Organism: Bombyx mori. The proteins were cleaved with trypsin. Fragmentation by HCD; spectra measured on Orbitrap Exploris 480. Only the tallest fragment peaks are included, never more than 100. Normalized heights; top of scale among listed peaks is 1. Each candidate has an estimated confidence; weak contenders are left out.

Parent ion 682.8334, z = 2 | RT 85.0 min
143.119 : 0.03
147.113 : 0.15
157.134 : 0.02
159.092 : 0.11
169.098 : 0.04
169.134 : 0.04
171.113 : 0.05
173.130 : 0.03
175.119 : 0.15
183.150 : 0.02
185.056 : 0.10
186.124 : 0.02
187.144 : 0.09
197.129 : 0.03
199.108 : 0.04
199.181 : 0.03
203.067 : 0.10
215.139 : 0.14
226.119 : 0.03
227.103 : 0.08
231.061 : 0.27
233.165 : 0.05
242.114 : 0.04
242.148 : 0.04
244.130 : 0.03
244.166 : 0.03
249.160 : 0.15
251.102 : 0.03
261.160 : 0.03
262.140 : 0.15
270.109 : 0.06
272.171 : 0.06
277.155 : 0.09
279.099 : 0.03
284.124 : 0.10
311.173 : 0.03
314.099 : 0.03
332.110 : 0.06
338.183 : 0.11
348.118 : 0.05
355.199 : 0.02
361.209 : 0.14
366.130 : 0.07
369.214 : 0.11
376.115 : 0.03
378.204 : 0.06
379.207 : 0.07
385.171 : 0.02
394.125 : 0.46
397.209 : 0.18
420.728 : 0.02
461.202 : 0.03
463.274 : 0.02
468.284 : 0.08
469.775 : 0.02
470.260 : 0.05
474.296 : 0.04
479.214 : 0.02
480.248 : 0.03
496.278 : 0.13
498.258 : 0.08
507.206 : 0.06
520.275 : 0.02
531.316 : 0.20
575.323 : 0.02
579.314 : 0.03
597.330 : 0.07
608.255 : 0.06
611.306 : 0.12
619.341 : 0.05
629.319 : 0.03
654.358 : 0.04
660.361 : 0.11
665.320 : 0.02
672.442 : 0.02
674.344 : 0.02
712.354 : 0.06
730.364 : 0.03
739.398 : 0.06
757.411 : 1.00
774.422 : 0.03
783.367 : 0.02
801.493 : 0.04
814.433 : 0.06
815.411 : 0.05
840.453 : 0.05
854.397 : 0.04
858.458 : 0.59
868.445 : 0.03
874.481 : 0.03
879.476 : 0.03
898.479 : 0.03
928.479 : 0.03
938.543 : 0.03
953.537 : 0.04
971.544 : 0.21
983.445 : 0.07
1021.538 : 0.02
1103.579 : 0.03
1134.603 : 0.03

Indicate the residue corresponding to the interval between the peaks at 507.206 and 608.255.
The residue matching the gap of 101.049 is threonine (T), residue mass 101.048.

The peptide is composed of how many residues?
12 amino acid residues.

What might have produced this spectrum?
DDYLTPEGLVDK [very strong]

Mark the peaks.
  757.411 y_7
  858.458 y_8
  394.125 b_3
  231.061 b_2
  971.544 y_9
  531.316 y_5
  397.209 internal PEGL
  262.140 y_2
  147.113 y_1
  249.160 internal YL-CO
  215.139 internal LT
  361.209 y_3
  496.278 internal PEGLV
  611.306 internal PEGLVD
  660.361 y_6
  203.067 a_2
  284.124 internal PEG
  187.144 internal LT-CO
  277.155 internal YL
  227.103 internal PE
  366.130 a_3
  379.207 y_7^2
  739.398 y_7-H2O
  507.206 b_4
  378.204 internal YLT
  608.255 b_5
  171.113 internal GL
  840.453 y_8-H2O
  953.537 y_9-H2O
  474.296 y_4
  199.108 internal TP
  251.102 internal DY-CO
  376.115 b_3-H2O
  1134.603 y_10
  279.099 internal DY
  244.130 y_2-H2O
  143.119 internal GL-CO
  197.129 internal LT-H2O
  420.728 y_8-H2O^2
  479.214 a_4
  385.171 internal TPEG